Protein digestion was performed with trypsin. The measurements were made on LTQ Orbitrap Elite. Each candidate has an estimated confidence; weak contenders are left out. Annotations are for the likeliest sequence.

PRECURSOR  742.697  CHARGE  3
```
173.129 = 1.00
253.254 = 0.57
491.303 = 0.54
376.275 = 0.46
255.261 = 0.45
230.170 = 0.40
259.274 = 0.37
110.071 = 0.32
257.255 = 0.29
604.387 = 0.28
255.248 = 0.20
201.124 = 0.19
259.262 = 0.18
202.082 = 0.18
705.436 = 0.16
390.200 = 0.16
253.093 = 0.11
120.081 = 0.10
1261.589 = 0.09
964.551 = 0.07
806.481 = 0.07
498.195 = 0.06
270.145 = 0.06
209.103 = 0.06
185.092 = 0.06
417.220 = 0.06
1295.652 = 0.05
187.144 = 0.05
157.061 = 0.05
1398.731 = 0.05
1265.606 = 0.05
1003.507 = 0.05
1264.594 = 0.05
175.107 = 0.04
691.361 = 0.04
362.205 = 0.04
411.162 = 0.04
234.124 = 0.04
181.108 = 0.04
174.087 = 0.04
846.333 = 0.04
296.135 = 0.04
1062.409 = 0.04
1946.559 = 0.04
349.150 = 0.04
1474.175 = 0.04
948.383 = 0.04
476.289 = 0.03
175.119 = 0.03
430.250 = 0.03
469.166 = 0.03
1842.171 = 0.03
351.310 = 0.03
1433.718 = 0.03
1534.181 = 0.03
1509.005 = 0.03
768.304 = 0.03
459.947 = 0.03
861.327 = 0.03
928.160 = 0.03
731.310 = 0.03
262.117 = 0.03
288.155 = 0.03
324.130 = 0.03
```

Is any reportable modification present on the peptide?
Yes, this peptide has a TMT 6/10/11-plex tag on K19.

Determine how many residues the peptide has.
Residue count: 19.

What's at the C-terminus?
That is lysine (K).

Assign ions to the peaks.
y1 +K(tmt) = 376.275, y2 +D = 491.303, y3 +I = 604.387, y4 +T = 705.436, y5 +T = 806.481, y7 +GT = 964.551, y10 +DTD = 1295.652, b2 +SI = 201.124, b3 +S = 288.155, b3-18 = 270.145, a2 = 173.129, internal SN-28 = 174.087, internal AH-28 = 181.108, internal SN = 202.082, internal AH = 209.103, internal NF-28 = 234.124, internal HD = 253.093, internal NF = 262.117, internal SAH = 296.135, internal AHD = 324.130, internal SNF = 349.150, internal SAHD = 411.162, internal HDTD = 469.166, H immonium = 110.071, F immonium = 120.081, tag ion = 230.170

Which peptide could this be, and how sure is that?
SISNFSSAHDTDGTTTIDK(tmt)
Match confidence: confident, 99%

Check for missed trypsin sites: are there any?
No site was missed.

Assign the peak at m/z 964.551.
m/z 964.551 represents y7, namely the last 7 residues (GTTTIDK), charge 1+.

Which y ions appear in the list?
y1, y2, y3, y4, y5, y7 and y10.

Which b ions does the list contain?
b2 and b3.